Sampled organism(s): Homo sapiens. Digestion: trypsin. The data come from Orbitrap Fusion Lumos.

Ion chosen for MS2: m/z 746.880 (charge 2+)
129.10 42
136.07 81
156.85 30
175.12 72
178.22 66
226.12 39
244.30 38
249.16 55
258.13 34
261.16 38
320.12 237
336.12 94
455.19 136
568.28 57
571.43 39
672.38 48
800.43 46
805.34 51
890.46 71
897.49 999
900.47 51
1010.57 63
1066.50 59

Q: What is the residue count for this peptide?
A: Peptide length = 13 residues.

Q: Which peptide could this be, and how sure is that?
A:
- FGDYLPQNIQAAR (99%)

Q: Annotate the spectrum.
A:
175.12,y_1
672.38,y_6
800.43,y_7
897.49,y_8
1010.57,y_9
320.12,b_3
226.12,int PQ
336.12,int GDY
136.07,imm. Y